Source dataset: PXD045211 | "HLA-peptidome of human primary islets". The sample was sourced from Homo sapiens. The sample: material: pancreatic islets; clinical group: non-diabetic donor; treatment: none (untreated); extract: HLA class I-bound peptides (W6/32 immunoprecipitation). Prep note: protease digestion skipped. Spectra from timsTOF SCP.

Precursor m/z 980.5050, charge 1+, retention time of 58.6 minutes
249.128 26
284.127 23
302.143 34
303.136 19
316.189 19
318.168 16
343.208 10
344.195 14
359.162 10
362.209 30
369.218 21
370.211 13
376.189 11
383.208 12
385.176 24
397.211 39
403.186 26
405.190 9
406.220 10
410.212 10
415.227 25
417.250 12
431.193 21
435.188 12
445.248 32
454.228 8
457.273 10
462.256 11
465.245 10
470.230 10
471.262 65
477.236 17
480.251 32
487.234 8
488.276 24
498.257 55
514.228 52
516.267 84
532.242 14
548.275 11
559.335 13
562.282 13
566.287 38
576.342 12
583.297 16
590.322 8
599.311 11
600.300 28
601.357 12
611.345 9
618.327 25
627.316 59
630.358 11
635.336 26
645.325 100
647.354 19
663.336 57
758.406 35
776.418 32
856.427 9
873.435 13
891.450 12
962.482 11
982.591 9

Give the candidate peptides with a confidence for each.
AETLTFLDA (99%)

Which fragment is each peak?
302.143 b3, 316.189 internal TLT, 318.168 y3, 344.195 internal LTF-H2O, 362.209 internal LTF, 376.189 internal FLD, 397.211 b4-H2O, 415.227 b4, 465.245 y4, 477.236 internal TFLD, 488.276 a5, 498.257 b5-H2O, 516.267 b5, 548.275 y5-H2O, 566.287 y5, 635.336 a6, 645.325 b6-H2O, 663.336 b6, 758.406 b7-H2O, 776.418 b7, 873.435 b8-H2O, 891.450 b8, 962.482 precursor-H2O

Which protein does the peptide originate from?
Polypeptide N-acetylgalactosaminyltransferase 3 (GALNT3, Q14435), residues 270 to 278.